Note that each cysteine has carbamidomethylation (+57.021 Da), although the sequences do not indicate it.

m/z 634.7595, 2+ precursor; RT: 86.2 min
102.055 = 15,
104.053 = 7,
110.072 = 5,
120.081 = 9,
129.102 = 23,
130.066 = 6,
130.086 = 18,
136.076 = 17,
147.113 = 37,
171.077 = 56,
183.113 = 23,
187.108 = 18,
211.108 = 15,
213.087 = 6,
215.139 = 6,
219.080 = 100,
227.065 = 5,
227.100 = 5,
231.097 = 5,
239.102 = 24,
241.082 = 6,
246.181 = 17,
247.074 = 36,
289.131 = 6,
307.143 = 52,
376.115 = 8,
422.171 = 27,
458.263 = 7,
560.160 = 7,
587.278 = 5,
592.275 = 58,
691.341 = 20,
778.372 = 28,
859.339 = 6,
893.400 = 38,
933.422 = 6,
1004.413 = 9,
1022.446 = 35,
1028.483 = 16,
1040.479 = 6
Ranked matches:
- DMEDSVGLDCK (confidence 0.99)
Mods: only the fixed ones
Formula: C49H81N13O22S2
Calculated monoisotopic mass: 1267.5061 Da
Mass error: -1.3 ppm
Protein: Vang-like protein 1 (VANGL1, Q8TAA9)
Organism: Homo sapiens
Stretches of unproven order: D1-M2, G7-L8
Fragment annotation:
102.055	immonium E
104.053	immonium M
129.102	y1-18
130.086	y1-17
147.113	y1
187.108	int. SV
219.080	a2
247.074	b2
289.131	y2-18
307.143	y2
376.115	b3
422.171	y3
560.160	b5-18
592.275	y5
691.341	y6
778.372	y7
893.400	y8
1022.446	y9

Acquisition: The sample derives from Homo sapiens. Conditions of this sample: material: colorectal tissue, microdissected cells (FFPE); clinical group: cancer. Protein cleavage by trypsin. Precursors were fragmented using HCD.